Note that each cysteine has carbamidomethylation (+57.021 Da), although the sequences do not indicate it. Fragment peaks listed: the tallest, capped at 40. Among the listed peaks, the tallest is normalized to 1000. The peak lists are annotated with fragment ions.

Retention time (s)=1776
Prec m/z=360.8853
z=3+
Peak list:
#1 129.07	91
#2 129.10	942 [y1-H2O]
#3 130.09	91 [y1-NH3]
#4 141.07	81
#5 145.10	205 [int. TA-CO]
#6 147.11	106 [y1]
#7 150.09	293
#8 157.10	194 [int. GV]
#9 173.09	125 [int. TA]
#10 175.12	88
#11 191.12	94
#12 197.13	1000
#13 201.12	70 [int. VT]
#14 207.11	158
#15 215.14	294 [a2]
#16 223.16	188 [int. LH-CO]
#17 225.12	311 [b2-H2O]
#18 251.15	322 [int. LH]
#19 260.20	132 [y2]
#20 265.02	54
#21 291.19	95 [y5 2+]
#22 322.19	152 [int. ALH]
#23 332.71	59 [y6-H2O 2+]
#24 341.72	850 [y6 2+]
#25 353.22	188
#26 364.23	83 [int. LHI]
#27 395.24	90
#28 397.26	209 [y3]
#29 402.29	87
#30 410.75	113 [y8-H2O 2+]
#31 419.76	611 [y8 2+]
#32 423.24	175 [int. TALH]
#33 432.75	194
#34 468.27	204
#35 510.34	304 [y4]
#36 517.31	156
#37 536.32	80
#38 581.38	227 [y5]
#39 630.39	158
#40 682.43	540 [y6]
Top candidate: ELGVTALHIK [99%]
Mods: none; Monoisotopic mass: 1079.6339 Da; Backbone bonds with an ion: 7 of 9; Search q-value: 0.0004; Measured neutral mass: 1079.634 Da; Residues the ladder does not order: E1-L2, G3-V4

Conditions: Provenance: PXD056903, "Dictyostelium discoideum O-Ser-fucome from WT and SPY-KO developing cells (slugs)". In terms of species, the sample is from Dictyostelium discoideum. Sample details: strain: AX3; genotype: wild type; treatment: immunoprecipitation with anti-O-Ser-fucose antibody; extract: anti-FOS immunoprecipitate. enzyme=trypsin. Spectra were acquired by HCD fragmentation; the instrument was Q Exactive Plus.